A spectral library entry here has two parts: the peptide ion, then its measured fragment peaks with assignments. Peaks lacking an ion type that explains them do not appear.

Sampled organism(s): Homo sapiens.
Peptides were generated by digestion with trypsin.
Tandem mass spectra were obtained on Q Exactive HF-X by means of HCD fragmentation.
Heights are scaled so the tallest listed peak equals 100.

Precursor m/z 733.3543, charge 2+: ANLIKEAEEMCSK
1. (1167.540,13%) y10
2. (1054.451,34%) y9
3. (926.359,25%) y8
4. (797.314,11%) y7
5. (640.813,10%) y11(2+)
6. (337.153,10%) y3
7. (299.171,57%) b3
8. (234.144,20%) y2
9. (186.087,63%) b2
10. (147.113,35%) y1
11. (130.086,18%) y1-NH3
12. (129.102,100%) y1-H2O
13. (104.053,13%) imm. M
14. (102.055,13%) imm. E
Estimated confidence: firm

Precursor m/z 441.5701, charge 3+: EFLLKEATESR
1. (820.414,20%) y7
2. (674.316,21%) y6-H2O
3. (563.275,38%) y5
4. (523.792,17%) y9(2+)
5. (522.270,69%) b9-H2O(2+)
6. (492.237,42%) y4
7. (467.250,27%) y8(2+)
8. (410.709,63%) y7(2+)
9. (391.193,34%) y3
10. (372.190,13%) b3-H2O
11. (262.150,51%) y2
12. (259.103,16%) b2-H2O
13. (249.122,34%) a2
14. (175.119,62%) y1
15. (120.081,100%) imm. F
16. (102.055,34%) a1
Estimated confidence: firm

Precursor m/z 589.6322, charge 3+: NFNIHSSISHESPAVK
1. (1141.567,16%) y11
2. (854.429,14%) y8
3. (767.401,10%) y7
4. (761.344,13%) b14(2+)
5. (753.384,33%) y14(2+)
6. (752.838,9%) b14-NH3(2+)
7. (752.352,13%) b14-H2O(2+)
8. (744.858,15%) y14-NH3(2+)
9. (725.831,12%) b13(2+)
10. (696.358,16%) y13(2+)
11. (677.309,11%) b12(2+)
12. (639.825,55%) y12(2+)
13. (631.324,16%) y12-NH3(2+)
14. (630.814,20%) y12-H2O(2+)
15. (630.337,19%) y6
16. (626.291,10%) b5
17. (583.954,15%) prec-NH3(3+)
18. (571.290,20%) y11(2+)
19. (551.610,12%) y15(3+)
20. (501.305,21%) y5
21. (427.718,16%) y8(2+)
22. (414.270,21%) y4
23. (384.203,18%) y7(2+)
24. (376.160,27%) b3
25. (365.191,10%) internal NIH
26. (262.118,64%) b2
27. (251.148,13%) internal IH
28. (246.180,22%) y2
29. (234.123,100%) a2
30. (225.097,14%) internal HS
31. (185.091,17%) internal SP
32. (171.112,14%) internal AV
33. (169.096,15%) internal PA
34. (157.096,9%) internal SP-CO
35. (147.113,81%) y1
36. (143.117,14%) internal AV-CO
37. (130.086,61%) y1-NH3
38. (129.102,81%) y1-H2O
Estimated confidence: firm

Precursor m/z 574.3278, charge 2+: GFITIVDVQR
1. (943.555,3%) y8
2. (830.473,20%) y7
3. (729.426,11%) y6
4. (616.342,18%) y5
5. (517.271,6%) y4
6. (419.230,3%) b4
7. (402.249,8%) y3
8. (401.220,8%) b4-H2O
9. (318.182,4%) b3
10. (303.176,1%) y2
11. (286.150,2%) y2-NH3
12. (228.134,2%) internal VQ
13. (215.140,7%) internal IT
14. (215.102,2%) internal VD
15. (205.098,12%) b2
16. (197.128,4%) internal IT-H2O
17. (187.145,6%) internal IT-CO
18. (187.107,2%) internal VD-CO
19. (177.102,13%) a2
20. (175.120,8%) y1
21. (120.081,17%) imm. F
22. (101.072,3%) imm. Q
23. (88.040,2%) imm. D
24. (86.097,100%) imm. L/I
25. (84.045,3%) imm. Q-NH3
Estimated confidence: firm

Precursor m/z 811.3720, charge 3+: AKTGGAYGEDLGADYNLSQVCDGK
1. (1369.595,13%) y13
2. (1306.583,26%) b14
3. (1241.546,17%) y11
4. (1191.550,10%) b13
5. (1126.522,19%) y10
6. (1120.530,15%) b12
7. (1109.496,6%) y10-NH3
8. (1063.498,18%) b11
9. (1035.505,7%) a11
10. (963.457,44%) y9
11. (950.418,36%) b10
12. (946.444,12%) y9-NH3
13. (932.420,6%) b10-H2O
14. (849.409,42%) y8
15. (835.398,12%) b9
16. (831.391,6%) y8-H2O
17. (792.339,8%) b16(2+)
18. (736.327,100%) y7
19. (706.356,10%) b8
20. (653.796,15%) b14(2+)
21. (649.307,28%) y6
22. (632.269,13%) y6-NH3
23. (631.297,7%) y6-H2O
24. (521.240,31%) y5
25. (486.266,9%) b6
26. (422.168,40%) y4
27. (393.140,7%) internal DYN
28. (357.175,9%) internal DLGA
29. (319.160,14%) y3
30. (302.098,7%) internal GED
31. (278.112,14%) internal YN
32. (244.092,11%) internal GAD
33. (228.133,9%) internal NL
34. (216.098,10%) internal SQ
35. (204.134,29%) y2
36. (201.123,10%) internal LS
37. (200.139,23%) b2
38. (187.071,10%) internal GE
Estimated confidence: firm